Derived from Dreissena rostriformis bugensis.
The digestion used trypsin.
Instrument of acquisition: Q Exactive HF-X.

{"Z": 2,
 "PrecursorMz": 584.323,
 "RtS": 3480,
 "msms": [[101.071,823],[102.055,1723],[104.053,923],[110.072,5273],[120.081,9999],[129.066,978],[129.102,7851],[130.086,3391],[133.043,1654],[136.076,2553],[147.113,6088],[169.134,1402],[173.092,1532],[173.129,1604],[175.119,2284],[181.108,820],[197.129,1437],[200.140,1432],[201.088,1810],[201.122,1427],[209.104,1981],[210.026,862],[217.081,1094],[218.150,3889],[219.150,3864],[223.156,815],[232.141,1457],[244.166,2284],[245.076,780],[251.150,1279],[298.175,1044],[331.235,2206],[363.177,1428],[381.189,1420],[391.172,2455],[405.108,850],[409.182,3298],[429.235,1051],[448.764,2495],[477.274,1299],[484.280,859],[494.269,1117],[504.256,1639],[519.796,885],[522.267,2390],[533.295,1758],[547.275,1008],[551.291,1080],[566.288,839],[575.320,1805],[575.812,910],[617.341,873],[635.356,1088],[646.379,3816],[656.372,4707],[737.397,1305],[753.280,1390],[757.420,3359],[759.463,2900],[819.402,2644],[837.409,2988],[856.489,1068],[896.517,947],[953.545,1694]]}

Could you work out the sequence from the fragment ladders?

The precursor at m/z 584.323 with charge 2+ has a neutral mass of 1166.631 Da.

y series, reading in from the C-terminus, initial value water plus a proton (19.018):
y1 147.113: +128.095 = K
y2 218.150: +71.037 = A
y3 331.235: +113.085 = L/I
y5 533.295: +202.060 = maybe A + M, or D + S; order not shown
y6 646.379: +113.084 = L/I
y7 759.463: +113.084 = L/I
y8 896.517: +137.054 = H
Delta mass, final y ion to intact peptide (MH+): 271.12 = maybe D + R; order not shown

With a proton (1.007) as the starting point, the b ladder from the N-terminus reads:
b2 201.088: +200.081 = maybe A + E; order not shown
b4 409.182: +208.094 = maybe A + H; order not shown
b5 522.267: +113.085 = L/I
b6 635.356: +113.089 = L/I
b8 837.409: +202.053 = maybe D + S; order not shown
Subtracting water and the last b ion from MH+: 312.22 = possibly R + R

From b 201.088, y 896.517 and the neutral mass: 71.04 = A

Partial sequence: <gap 200.081>AHLL<gap 202.053>LAK. I and L are not distinguished.

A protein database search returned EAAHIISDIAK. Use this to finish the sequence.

EA accounts for the 200.081 gap (calc. 200.080).
SD accounts for the 202.053 gap (calc. 202.059).
Total: 1166.630 Da calculated, 1166.631 Da from the precursor.

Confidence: firm, 99%
Matched peaks: a1 (102.06); imm(H) (110.07); y1-18 (129.10); y1-17 (130.09); y1 (147.11); a2 (173.09); internal AH-28 (181.11); y2-18 (200.14); b2 (201.09); y2-17 (201.12); internal AH (209.10); y2 (218.15); internal HI-28 (223.16); internal HI (251.15); y3 (331.24); a4 (381.19); b4-18 (391.17); b4 (409.18); y4-17 (429.24); y8^2 (448.76); y9^2 (484.28); a5 (494.27); b5-18 (504.26); y10^2 (519.80); b5 (522.27); y5 (533.30); prec-18^2 (575.32); prec-17^2 (575.81); b6-18 (617.34); b6 (635.36); y6 (646.38); y7 (759.46); b8-18 (819.40); b8 (837.41); y8 (896.52)